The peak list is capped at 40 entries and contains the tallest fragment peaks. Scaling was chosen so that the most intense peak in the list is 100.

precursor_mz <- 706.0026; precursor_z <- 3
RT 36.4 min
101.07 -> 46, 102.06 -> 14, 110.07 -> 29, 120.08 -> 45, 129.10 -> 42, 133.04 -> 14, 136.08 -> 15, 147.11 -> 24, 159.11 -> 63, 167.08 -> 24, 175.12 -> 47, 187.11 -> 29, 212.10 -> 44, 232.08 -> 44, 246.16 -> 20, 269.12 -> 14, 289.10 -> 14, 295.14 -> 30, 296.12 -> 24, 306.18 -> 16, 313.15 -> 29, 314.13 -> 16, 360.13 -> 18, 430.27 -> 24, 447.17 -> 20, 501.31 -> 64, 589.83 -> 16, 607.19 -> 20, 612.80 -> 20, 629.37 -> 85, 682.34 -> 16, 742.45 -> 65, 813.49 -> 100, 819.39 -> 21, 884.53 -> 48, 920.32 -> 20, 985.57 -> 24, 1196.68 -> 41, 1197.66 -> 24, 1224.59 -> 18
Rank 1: AC[Carbamidomethyl]QSC[Carbamidomethyl]PSEPNTAALQAALAR
ID confidence: 99%
PTMs: carbamidomethylation on C2 and carbamidomethylation on C5
Formula: C85H142N28O31S2
Share of listed intensity explained: 69%
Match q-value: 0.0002
Source protein: Importin-4 (IPO4, Q8TEX9)
Protein's organism: Homo sapiens
Measured neutral mass: 2114.986 Da
Peak identities: {"immonium Q": 101.07, "immonium E": 102.06, "immonium C(cam)": 133.04, "y1": 175.12, "internal-PN": 212.10, "b2": 232.08, "y2": 246.16, "internal-C[Carbamidomethyl]Q": 289.10, "internal-PNT-H2O": 295.14, "internal-PSE-H2O": 296.12, "internal-PNT": 313.15, "internal-PSE": 314.13, "b3": 360.13, "y4": 430.27, "b4": 447.17, "y5": 501.31, "y12-H2O 2+": 589.83, "b5": 607.19, "y6": 629.37, "y7": 742.45, "y8": 813.49, "y9": 884.53, "b8": 920.32, "y10": 985.57, "y12": 1196.68}

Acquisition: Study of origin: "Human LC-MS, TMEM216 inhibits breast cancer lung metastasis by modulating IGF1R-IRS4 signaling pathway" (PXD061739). Source organism: Homo sapiens. The sample: strain: 293FT; material: cells; genotype: Flag-TMEM216 expression; treatment: Flag pull-down, bait TMEM216; extract: anti-Flag affinity eluate, SDS-PAGE gel band. The peptides result from digestion with trypsin. Spectra from Q Exactive, fragmentation method HCD.